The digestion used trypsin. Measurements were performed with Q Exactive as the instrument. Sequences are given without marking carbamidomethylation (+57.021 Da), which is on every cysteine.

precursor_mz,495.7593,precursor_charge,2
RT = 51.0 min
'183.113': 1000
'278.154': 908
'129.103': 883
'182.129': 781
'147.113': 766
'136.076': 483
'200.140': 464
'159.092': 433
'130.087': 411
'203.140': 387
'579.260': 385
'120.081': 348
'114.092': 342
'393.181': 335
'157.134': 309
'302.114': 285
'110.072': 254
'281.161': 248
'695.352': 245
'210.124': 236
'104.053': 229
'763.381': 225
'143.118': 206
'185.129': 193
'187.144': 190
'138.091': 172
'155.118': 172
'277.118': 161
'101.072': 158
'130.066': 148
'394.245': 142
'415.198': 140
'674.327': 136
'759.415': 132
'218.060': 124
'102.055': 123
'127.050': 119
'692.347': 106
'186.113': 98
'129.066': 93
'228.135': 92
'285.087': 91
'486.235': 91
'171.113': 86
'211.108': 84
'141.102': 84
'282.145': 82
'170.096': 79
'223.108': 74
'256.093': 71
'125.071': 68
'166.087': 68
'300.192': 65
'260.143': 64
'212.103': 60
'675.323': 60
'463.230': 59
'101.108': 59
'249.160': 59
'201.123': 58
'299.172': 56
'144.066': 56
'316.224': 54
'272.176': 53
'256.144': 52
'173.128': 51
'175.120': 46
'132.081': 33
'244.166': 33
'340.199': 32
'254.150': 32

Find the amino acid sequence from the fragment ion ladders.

The precursor ion at m/z 495.7593 carries charge 2+, so its neutral mass is 989.504 Da.

Start at 19.018 (water plus a proton) and follow the y series from the C-terminus:
y1 147.113: +128.095 = K
y2 278.154: +131.041 = M
y3 393.181: +115.027 = D
y4 579.260: +186.079 = W
y5 692.347: +113.087 = L/I
y6 763.381: +71.034 = A
Delta (MH+ - last y): 227.13 = possibly A + R, or L/I + N, or Q + V

b ladder (N-terminus first), start = proton (1.007):
b2 228.135: +227.128 = possibly A + R, or L/I + N, or Q + V
b3 299.172: +71.037 = A

Together the steps give <gap 227.128>ALWDMK, with each open stretch written as its mass. I and L are not distinguished.

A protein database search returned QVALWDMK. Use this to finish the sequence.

- QV: calculated 227.127, observed 227.128
Its calculated mass is 989.500 Da, and the precursor gives 989.504.

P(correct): 99%
Peak identities:
- 147.113: y1
- 278.154: y2
- 393.181: y3
- 579.260: y4
- 692.347: y5
- 763.381: y6
- 228.135: b2
- 299.172: b3
- 129.103: y1-H2O
- 130.087: y1-NH3
- 260.143: y2-H2O
- 674.327: y5-H2O
- 675.323: y5-NH3
- 210.124: b2-H2O
- 211.108: b2-NH3
- 281.161: b3-H2O
- 282.145: b3-NH3
- 394.245: b4-H2O
- 695.352: b6-H2O
- 101.072: a1
- 200.140: a2
- 415.198: int(LWD)
- 486.235: int(ALWD)
- 101.108: imm(K)
- 104.053: imm(M)
- 159.092: imm(W)